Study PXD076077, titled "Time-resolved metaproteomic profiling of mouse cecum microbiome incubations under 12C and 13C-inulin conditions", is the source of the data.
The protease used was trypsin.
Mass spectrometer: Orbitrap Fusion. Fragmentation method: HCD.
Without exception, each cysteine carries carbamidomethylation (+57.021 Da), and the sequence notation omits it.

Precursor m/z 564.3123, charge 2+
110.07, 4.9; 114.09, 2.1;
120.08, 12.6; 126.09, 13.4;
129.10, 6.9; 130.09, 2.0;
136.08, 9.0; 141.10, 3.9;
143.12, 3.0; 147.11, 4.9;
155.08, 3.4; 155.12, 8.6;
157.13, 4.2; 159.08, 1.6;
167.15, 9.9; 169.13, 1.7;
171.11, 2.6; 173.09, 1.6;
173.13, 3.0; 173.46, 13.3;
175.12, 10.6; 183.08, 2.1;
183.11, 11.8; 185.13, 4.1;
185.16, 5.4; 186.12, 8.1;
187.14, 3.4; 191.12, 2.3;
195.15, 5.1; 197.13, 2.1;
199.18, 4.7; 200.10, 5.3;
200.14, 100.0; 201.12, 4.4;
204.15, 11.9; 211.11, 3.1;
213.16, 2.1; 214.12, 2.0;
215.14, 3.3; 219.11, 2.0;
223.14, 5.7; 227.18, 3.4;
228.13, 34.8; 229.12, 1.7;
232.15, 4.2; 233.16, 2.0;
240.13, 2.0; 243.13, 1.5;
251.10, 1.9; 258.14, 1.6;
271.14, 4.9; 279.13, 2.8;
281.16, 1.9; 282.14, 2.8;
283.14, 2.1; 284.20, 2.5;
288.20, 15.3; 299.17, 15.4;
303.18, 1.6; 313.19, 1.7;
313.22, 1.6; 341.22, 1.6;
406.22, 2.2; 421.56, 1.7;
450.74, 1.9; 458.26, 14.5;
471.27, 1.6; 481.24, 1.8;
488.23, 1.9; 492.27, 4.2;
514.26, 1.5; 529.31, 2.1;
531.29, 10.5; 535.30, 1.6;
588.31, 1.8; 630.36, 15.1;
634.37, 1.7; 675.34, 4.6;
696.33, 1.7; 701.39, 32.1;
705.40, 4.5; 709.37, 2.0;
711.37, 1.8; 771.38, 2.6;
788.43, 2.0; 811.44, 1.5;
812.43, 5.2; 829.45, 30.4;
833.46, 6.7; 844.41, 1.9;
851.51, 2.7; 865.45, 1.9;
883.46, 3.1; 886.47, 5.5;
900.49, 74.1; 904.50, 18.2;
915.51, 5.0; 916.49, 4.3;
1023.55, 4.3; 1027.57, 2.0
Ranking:
1) NIAQAVNELR (confidence 99%)
Calculated mass: 1126.6095 Da; Intensity explained: 58%; Bond coverage: 8 of 9; Measured neutral mass: 1126.610 Da
Interpreted peaks: 143.12 [internal-AV-CO] | 157.13 [internal-IA-CO] | 171.11 [internal-AV] | 175.12 [y1+] | 185.13 [internal-IA] | 186.12 [internal-VN-CO] | 200.10 [internal-AQ] | 200.14 [a2+] | 211.11 [b2-NH3+] | 214.12 [internal-VN] | 215.14 [internal-EL-CO] | 228.13 [b2+] | 243.13 [internal-EL] | 271.14 [internal-AQA] | 281.16 [b3-H2O+] | 282.14 [b3-NH3+] | 288.20 [y2+] | 299.17 [b3+] | 313.19 [internal-IAQ] | 406.22 [y7-H2O++] | 481.24 [b5-NH3+] | 514.26 [y4-NH3+] | 531.29 [y4+] | 630.36 [y5+] | 701.39 [y6+] | 711.37 [b7+] | 811.44 [y7-H2O+] | 812.43 [y7-NH3+] | 829.45 [y7+] | 883.46 [y8-NH3+] | 900.49 [y8+]